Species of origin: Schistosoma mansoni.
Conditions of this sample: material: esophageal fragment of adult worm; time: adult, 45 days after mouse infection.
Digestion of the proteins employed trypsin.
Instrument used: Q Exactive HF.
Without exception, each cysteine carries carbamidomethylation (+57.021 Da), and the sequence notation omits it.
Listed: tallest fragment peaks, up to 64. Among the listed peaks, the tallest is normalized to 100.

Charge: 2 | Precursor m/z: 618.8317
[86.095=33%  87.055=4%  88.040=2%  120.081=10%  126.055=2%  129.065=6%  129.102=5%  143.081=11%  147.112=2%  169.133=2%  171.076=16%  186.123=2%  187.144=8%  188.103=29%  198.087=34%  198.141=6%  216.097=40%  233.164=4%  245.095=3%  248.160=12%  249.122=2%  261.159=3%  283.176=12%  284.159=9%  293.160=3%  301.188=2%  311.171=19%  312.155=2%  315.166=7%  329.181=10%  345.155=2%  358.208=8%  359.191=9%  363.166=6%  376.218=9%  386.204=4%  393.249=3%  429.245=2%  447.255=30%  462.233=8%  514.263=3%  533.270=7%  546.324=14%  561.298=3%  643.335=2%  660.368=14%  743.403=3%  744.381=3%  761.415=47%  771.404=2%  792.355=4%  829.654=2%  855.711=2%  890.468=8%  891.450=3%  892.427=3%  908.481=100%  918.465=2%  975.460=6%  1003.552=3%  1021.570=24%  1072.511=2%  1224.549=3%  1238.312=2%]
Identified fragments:
y8+	908.48
y7+	761.42
b2+	216.10
b2-H2O+	198.09
immonium L/I	86.10
y4+	447.26
a2+	188.10
y9+	1021.57
b3-H2O+	311.17
y6+	660.37
y5+	546.32
y2+	248.16
immonium F	120.08
b3+	329.18
y3+	376.22
y3-NH3+	359.19
y8-H2O+	890.47
y3-H2O+	358.21
int(FTNV)	462.23
int(TNV)	315.17
int(FTN)	363.17
y1-H2O+	129.10
int(IF-CO)	233.16
a1+	87.06
int(TNVA)	386.20
y9-H2O+	1003.55
y7-NH3+	744.38
y8-NH3+	891.45
y7-H2O+	743.40
int(IF)	261.16
y6-NH3+	643.34
int(FTN-H2O)	345.16
y4-H2O+	429.25
b3-NH3+	312.16
y1+	147.11
int(FT)	249.12
a3+	301.19
Proposed peptide: NTIFTNVAQTK - 0.99
Formula: C54H89N15O18 | Theoretical neutral mass: 1235.6510 Da | Mass error: -1.7 ppm | Share of listed intensity explained: 80% | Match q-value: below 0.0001